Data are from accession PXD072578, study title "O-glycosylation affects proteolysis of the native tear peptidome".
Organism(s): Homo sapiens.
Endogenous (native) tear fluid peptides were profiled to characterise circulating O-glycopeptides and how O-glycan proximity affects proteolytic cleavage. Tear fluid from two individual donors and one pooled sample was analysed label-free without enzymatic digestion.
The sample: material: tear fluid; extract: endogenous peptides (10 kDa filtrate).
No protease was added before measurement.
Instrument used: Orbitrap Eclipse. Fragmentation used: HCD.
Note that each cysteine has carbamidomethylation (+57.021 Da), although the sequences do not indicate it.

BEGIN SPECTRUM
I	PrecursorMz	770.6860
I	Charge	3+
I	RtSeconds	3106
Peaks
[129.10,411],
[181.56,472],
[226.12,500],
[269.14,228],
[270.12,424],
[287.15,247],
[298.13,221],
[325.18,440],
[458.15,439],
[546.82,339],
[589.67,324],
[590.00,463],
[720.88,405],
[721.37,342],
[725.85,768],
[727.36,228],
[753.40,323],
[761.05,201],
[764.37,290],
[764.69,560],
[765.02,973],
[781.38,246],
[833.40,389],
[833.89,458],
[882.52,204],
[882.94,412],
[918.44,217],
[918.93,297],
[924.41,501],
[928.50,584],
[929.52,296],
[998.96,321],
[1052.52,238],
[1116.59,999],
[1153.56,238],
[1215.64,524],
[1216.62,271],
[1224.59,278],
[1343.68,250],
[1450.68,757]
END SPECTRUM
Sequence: QWCAVSQPEATKCFQWQR
Certainty: 99%
Mods: only the fixed ones; Matched intensity: 46%; Bond coverage: 9 of 17; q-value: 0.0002; Organism: Homo sapiens; Neutral mass: 2309.036 Da; Stretches of unproven order: Q1-C3, S6-Q7, P8-E9, F14-R18
Peak identities:
prec-NH3³⁺	765.02
y11²⁺	725.85
y11	1450.68
prec-H2O³⁺	764.69
y6	924.41
internal QP	226.12
b3-NH3	458.15
y14²⁺	882.94
y13²⁺	833.40
y15²⁺+i	918.93
y5	764.37
y9	1224.59
a2	287.15
y12-NH3²⁺	781.38
y8	1153.56
y7	1052.52
y15²⁺	918.44